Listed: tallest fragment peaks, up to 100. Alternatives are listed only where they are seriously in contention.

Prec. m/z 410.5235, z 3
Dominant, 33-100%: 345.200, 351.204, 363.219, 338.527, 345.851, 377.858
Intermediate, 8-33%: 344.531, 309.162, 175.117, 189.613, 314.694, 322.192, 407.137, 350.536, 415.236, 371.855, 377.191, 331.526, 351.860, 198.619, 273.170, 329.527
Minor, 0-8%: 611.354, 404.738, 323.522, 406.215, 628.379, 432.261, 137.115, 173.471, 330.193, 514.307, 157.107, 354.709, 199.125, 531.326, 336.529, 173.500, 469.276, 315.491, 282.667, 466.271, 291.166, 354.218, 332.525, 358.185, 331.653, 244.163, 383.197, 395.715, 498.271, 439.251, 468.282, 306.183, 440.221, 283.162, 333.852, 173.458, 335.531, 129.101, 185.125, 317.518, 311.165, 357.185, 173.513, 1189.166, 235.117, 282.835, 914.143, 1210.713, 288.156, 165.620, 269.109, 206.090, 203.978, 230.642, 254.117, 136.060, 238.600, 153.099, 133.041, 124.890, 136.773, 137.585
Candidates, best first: {"S(+79.97)RT(+79.97)PPVTRR": "almost certain"}
Formula: C44H82N18O19P2; Monoisotopic mass: 1228.5479 Da; Error: +0.6 ppm; Explained intensity: 24%; From protein: Serine/arginine repetitive matrix protein 2 (SRRM2, Q9UQ35); Species: Homo sapiens; Precursor neutral mass: 1228.549 Da; Residues whose order the peaks leave open: S1-T3, T7-R8
Ions assigned: 157.107 y(1)-H2O, 175.117 y(1), 306.183 y(5)-NH3^2, 314.694 y(5)^2, 354.218 y(6)-H2O^2, 354.709 y(6)-NH3^2, 363.219 y(6)^2, 377.858 p-H3PO4^3, 404.738 y(7)-H3PO4^2, 407.137 b(3)-H3PO4, 415.236 y(3)-NH3, 432.261 y(3), 514.307 y(4)-NH3, 531.326 y(4), 611.354 y(5)-NH3, 628.379 y(5)

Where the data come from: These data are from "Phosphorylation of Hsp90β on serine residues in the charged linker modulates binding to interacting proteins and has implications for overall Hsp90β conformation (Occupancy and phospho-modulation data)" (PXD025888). Organism: Homo sapiens. The instrument used was Orbitrap Fusion.